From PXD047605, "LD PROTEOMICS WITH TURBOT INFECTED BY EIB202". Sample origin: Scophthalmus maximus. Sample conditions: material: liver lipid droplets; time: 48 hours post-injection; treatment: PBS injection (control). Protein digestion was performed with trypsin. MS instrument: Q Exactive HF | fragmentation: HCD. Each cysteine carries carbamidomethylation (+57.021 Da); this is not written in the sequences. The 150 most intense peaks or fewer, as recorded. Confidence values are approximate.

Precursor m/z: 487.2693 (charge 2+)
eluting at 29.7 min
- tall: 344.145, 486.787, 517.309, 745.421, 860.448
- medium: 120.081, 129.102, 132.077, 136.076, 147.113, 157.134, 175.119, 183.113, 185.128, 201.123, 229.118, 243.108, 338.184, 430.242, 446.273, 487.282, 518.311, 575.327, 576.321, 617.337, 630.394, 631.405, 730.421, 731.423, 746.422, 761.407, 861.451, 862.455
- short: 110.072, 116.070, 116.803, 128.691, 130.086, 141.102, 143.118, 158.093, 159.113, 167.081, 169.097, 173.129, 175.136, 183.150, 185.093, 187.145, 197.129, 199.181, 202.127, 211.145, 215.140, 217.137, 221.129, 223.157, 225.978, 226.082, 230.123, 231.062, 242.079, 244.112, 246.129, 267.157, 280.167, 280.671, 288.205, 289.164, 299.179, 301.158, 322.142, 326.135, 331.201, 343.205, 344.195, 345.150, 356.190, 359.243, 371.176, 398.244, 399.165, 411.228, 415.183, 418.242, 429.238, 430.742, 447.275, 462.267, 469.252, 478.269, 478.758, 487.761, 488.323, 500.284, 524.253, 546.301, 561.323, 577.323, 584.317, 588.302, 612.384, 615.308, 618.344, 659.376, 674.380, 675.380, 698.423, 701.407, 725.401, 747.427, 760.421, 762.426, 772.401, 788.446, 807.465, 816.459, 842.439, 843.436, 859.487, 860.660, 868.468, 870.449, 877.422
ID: LDDLASAIR (prob. 99%)
Modified residues: none
Formula: C41H72N12O15
Theoretical neutral mass: 972.5240 Da
Mass error: +0.0 ppm
Bonds covered: 8 of 8
Precursor neutral mass: 972.524 Da
Fragment ions: 175.119 y1, 288.205 y2, 359.243 y3, 446.273 y4, 517.309 y5, 630.394 y6, 745.421 y7, 860.448 y8, 229.118 b2, 344.145 b3, 158.093 y1-NH3, 500.284 y5-NH3, 612.384 y6-H2O, 842.439 y8-H2O, 326.135 b3-H2O, 201.123 a2, 478.269 prec-H2O++, 478.758 prec-NH3++, 157.134 internal LA-CO, 185.128 internal LA, 231.062 internal DD, 415.183 internal DDLA, 202.127 a2 isotope, 230.123 b2 isotope, 345.150 b3 isotope, 447.275 y4 isotope, 518.311 y5 isotope, 746.422 y7 isotope, 747.427 y7 2nd isotope, 843.436 y8-H2O isotope, 861.451 y8 isotope, 862.455 y8 2nd isotope